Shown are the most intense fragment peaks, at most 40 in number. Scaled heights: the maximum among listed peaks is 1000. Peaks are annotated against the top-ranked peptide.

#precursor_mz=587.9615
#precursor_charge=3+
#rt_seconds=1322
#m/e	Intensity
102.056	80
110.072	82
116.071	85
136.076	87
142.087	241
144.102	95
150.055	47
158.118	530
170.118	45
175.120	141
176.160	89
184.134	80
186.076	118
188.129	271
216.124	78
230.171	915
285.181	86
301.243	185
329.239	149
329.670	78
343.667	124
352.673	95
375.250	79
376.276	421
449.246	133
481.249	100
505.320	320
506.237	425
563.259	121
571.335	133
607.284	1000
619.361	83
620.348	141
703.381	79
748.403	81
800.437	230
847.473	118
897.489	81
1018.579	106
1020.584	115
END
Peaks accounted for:
y1 +K(tmt)	376.276
y2 +E	505.320
y3 +D	620.348
y6++ +PPM(ox)	481.249
b4	506.237
b5 +T	607.284
b6++ +P	352.673
y4-CH4SO	703.381
y5-CH4SO	800.437
y6-CH4SO	897.489
y6-CH4SO++	449.246
b6-H2O++	343.667
b10-NH3++	563.259
E immonium	102.056
cleaved tag	230.171
Shortlist:
1. RSFDTPPPPM(ox)DEK(tmt), probability 0.85
2. RSFDTPPPP(ox)MDEK(tmt), probability 0.05
3. RSFDTPPP(ox)PMDEK(tmt), probability 0.05
The peaks do not settle the modification site.
Mods: oxidation on M10 and a TMT 6/10/11-plex tag on K13
Formula: C74[13C]4H121N18[15N]O25S
Theoretical neutral mass: 1760.8606 Da
Error: +1.2 ppm
Intensity explained: 57%
Backbone bonds with an ion: 7 of 12
Source protein: Phosphoglycerate mutase 2 (Pgam2, O70250)
Measured neutral mass: 1760.863 Da

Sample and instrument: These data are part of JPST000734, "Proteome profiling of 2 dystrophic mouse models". The sample material stems from Mus musculus. Protein digestion was performed with trypsin. Instrument: Q Exactive, HCD.